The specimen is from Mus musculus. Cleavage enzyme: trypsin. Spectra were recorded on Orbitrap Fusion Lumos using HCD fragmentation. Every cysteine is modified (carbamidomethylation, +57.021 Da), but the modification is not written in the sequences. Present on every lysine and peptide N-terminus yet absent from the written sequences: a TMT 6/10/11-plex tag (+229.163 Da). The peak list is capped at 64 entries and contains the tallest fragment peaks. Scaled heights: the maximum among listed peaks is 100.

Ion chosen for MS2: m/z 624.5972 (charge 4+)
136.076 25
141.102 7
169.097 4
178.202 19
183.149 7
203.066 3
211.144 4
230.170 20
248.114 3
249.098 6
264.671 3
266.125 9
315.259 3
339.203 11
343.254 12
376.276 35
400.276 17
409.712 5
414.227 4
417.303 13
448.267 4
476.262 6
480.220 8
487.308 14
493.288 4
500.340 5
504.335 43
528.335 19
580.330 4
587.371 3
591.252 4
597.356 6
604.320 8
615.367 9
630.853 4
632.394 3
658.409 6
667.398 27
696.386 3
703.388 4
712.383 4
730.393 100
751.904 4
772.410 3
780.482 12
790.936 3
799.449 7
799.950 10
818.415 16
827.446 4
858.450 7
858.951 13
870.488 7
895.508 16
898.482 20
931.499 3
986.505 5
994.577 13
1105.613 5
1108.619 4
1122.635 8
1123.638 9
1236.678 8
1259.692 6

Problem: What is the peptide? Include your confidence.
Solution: LGQSDPAPLQHQVDIYQK (99%)

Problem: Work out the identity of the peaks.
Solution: 376.276 [y1] | 504.335 [y2] | 667.398 [y3] | 780.482 [y4] | 895.508 [y5] | 994.577 [y6] | 1122.635 [y7] | 1259.692 [y8] | 799.449 [y11(2+)] | 343.254 [b1] | 400.276 [b2] | 528.335 [b3] | 615.367 [b4] | 730.393 [b5] | 827.446 [b6] | 898.482 [b7] | 1108.619 [b9] | 1236.678 [b10] | 858.450 [b14(2+)] | 487.308 [y2-NH3] | 1105.613 [y7-NH3] | 790.936 [y11-NH3(2+)] | 597.356 [b4-H2O] | 712.383 [b5-H2O] | 315.259 [a1] | 500.340 [a3] | 587.371 [a4] | 870.488 [a7] | 141.102 [PA-CO internal] | 169.097 [PA internal] | 183.149 [PL-CO internal] | 203.066 [SD internal] | 211.144 [PL internal] | 266.125 [QH internal] | 339.203 [PLQ internal] | 476.262 [PLQH internal] | 480.220 [HQVD internal] | 604.320 [PLQHQ internal] | 703.388 [PLQHQV internal] | 136.076 [immonium Y] | 230.170 [cleaved tag] | 799.950 [y11(2+)+i] | 858.951 [b14(2+)+i] | 1123.638 [y7+i]

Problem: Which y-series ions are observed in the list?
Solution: y1, y2, y3, y4, y5, y6, y7, y8 and y11.